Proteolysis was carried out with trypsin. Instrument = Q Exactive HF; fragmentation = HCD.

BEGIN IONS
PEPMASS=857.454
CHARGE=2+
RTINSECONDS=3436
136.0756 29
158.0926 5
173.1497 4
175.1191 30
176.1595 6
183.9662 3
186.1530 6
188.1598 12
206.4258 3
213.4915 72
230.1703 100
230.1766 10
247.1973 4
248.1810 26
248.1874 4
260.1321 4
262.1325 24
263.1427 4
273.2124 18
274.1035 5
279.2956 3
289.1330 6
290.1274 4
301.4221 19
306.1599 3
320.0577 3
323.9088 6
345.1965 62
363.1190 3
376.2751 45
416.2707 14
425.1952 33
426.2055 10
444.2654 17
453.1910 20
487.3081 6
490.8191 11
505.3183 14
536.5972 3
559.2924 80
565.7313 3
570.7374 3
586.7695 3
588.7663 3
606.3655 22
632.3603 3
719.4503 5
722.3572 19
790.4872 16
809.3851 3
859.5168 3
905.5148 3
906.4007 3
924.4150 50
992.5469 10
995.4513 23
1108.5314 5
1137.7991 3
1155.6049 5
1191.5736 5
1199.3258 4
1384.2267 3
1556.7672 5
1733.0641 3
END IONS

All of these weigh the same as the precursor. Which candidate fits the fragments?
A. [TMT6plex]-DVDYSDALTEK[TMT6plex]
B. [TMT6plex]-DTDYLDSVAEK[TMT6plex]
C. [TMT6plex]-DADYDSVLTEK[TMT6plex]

A, namely [TMT6plex]-DVDYSDALTEK[TMT6plex]. A count of matched b and y ions gives 16 for A, 3 for B and 7 for C.

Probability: 99%
Fragment matches: 136.0756 -> imm Y; 230.1703 -> intact tag; 274.1035 -> int SDA; 345.1965 -> b1; 376.2751 -> y1; 416.2707 -> a2; 444.2654 -> b2; 487.3081 -> y2-H2O; 505.3183 -> y2; 559.2924 -> b3; 606.3655 -> y3; 719.4503 -> y4; 722.3572 -> b4; 790.4872 -> y5; 809.3851 -> b5; 905.5148 -> y6; 906.4007 -> b6-H2O; 924.4150 -> b6; 992.5469 -> y7; 995.4513 -> b7; 1108.5314 -> b8; 1155.6049 -> y8; 1191.5736 -> b9-H2O